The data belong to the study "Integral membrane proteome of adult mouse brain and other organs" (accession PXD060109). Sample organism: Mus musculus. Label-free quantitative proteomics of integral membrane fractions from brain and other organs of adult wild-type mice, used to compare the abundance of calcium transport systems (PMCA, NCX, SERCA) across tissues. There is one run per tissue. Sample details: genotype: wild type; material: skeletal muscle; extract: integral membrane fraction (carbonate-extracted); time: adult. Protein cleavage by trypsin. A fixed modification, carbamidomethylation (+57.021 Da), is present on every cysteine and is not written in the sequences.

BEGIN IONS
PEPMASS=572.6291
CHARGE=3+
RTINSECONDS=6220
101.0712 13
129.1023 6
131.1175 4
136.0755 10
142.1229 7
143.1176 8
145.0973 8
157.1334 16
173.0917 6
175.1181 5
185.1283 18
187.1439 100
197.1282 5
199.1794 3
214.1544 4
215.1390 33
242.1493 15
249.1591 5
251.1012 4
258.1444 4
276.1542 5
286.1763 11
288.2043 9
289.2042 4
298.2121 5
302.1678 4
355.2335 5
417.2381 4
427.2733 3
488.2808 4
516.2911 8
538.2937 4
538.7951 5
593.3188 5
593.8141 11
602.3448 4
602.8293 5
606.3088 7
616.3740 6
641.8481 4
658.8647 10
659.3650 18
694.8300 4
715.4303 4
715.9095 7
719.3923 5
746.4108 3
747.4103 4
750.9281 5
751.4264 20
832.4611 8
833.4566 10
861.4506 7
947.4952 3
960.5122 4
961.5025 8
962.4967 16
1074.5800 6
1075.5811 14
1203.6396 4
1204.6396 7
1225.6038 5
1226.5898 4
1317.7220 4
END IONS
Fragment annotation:
m/z 129.1023: y1-H2O
m/z 136.0755: imm. Y
m/z 187.1439: a2
m/z 197.1282: b2-H2O
m/z 215.1390: b2
m/z 258.1444: y2-H2O
m/z 276.1542: y2
m/z 606.3088: b5
m/z 694.8300: y11++
m/z 719.3923: y6
m/z 832.4611: y7
m/z 947.4952: y8
m/z 1225.6038: y10
Best candidate: ITLYDYDLLSKDEK
Assignment confidence: 99%
PTMs: none
Calculated monoisotopic mass: 1714.8665 Da
Error: -0.6 ppm
Share of listed intensity explained: 34%
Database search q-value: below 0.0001
From protein: Dysferlin (Dysf, Q9ESD7)
Taxon: Mus musculus
Residues whose order the peaks leave open: I1-T2, L9-D12, E13-K14
Probably mixed in: TLAILQIESEKAELR, 3+, precursor 572.00. Ions: y1 175.1181, b3 286.1763, y2 288.2043, y4 488.2808, y5 616.3740, y9 1074.5800